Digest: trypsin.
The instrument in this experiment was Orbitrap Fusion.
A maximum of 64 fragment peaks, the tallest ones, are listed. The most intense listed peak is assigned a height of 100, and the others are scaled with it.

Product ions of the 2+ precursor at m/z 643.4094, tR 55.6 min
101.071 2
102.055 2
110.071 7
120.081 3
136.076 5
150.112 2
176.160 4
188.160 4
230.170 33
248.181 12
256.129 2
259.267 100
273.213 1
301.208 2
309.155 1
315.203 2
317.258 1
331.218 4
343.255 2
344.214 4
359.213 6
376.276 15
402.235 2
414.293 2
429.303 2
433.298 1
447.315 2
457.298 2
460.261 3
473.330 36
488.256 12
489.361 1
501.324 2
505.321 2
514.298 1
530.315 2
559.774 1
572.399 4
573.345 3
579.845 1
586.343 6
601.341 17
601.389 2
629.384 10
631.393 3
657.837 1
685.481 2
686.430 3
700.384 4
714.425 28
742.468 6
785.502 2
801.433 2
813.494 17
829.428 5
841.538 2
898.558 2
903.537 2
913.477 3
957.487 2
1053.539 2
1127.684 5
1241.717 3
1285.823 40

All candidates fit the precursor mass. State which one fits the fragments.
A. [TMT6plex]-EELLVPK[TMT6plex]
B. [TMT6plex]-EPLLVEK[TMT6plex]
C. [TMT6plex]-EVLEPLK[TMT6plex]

Answer: A

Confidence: high
Peak labels: 102.06 -> imm. E, 230.17 -> whole tag, 331.22 -> a1, 359.21 -> b1, 376.28 -> y1, 460.26 -> a2, 473.33 -> y2, 488.26 -> b2, 572.40 -> y3, 573.35 -> a3, 601.34 -> b3, 685.48 -> y4, 686.43 -> a4, 714.43 -> b4, 785.50 -> a5, 813.49 -> b5, 1285.82 -> prec